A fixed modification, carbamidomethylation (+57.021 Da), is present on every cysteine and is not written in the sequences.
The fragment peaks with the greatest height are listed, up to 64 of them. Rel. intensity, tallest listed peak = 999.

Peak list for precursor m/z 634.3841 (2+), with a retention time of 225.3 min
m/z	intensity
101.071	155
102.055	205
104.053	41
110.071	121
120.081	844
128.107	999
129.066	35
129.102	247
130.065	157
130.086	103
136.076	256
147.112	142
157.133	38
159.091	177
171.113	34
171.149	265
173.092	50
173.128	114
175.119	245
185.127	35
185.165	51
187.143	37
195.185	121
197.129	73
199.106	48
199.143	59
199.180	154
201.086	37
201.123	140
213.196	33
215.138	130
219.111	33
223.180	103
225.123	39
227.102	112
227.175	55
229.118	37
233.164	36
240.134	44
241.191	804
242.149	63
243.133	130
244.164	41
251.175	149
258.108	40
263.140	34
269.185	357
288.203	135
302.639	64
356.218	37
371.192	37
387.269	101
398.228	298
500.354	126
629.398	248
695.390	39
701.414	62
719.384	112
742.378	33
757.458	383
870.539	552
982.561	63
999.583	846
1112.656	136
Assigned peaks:
y1: 175.119
y2: 288.203
y3: 387.269
y4: 500.354
y5: 629.398
y6: 757.458
y7: 870.539
y8: 999.583
y9: 1112.656
b2: 269.185
b3: 398.228
y8-NH3: 982.561
b2-H2O: 251.175
a1: 128.107
a2: 241.191
LE-CO internal: 215.138
LE-H2O internal: 225.123
LQ internal: 242.149
LE internal: 243.133
QE internal: 258.108
LEL internal: 356.218
ELQ internal: 371.192
imm(Q): 101.071
imm(E): 102.055
Peptide call: [Acetyl]-LLELQELVLR
Certainty: 99%
PTMs: acetylation on the N-terminus | Molecular formula: C58H102N14O17 | Calculated monoisotopic mass: 1266.7547 Da | Error: -0.9 ppm | Matched intensity: 60% | Source protein: Golgin subfamily A member 2 (GOLGA2, Q08379) | Location: 882-891 | Residues the ladder does not order: none

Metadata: The analysed material came from Homo sapiens. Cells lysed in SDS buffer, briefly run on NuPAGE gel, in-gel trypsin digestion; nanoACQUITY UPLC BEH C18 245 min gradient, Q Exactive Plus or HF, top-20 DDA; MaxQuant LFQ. The protein sample was treated with trypsin for digestion. Acquired with HCD fragmentation.